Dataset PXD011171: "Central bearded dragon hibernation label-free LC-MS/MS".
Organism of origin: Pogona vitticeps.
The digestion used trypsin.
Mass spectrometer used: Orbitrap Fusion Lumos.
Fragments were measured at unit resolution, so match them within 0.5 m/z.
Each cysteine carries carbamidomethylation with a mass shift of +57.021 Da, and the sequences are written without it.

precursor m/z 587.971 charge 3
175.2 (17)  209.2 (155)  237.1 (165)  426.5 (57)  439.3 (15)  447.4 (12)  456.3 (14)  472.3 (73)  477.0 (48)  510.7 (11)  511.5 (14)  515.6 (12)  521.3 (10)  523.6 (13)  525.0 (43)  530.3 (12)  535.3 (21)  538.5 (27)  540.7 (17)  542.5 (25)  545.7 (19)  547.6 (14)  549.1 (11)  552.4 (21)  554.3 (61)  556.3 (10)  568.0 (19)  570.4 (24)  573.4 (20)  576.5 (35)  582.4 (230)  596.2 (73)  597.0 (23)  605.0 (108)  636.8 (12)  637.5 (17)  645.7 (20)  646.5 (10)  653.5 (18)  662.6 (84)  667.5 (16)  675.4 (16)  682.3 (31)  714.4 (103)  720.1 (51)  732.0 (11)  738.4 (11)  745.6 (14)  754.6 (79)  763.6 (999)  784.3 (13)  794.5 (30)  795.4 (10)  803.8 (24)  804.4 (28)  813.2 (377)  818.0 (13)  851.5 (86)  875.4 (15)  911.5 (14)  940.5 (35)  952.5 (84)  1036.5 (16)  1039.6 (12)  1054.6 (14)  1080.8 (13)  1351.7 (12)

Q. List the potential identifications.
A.
1) HVSDDQKTHKNPSLR: near certain

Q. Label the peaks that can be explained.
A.
| m/z | ion |
|---|---|
| 472.3 | y(4) |
| 714.4 | y(6) |
| 851.5 | y(7) |
| 426.5 | y(7)++ |
| 952.5 | y(8) |
| 477.0 | y(8)++ |
| 605.0 | y(10)++ |
| 662.6 | y(11)++ |
| 720.1 | y(12)++ |
| 763.6 | y(13)++ |
| 813.2 | y(14)++ |
| 542.5 | y(14)+++ |
| 237.1 | b(2) |
| 554.3 | b(5) |
| 682.3 | b(6) |
| 525.0 | b(9)++ |
| 794.5 | b(14)++ |
| 209.2 | a(2) |
| 582.4 | prec-H2O+++ |

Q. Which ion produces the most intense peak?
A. m/z 763.6 = y(13)++; the last 13 residues (SDDQKTHKNPSLR), charge 2+.

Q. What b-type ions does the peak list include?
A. b2, b5, b6, b9 and b14.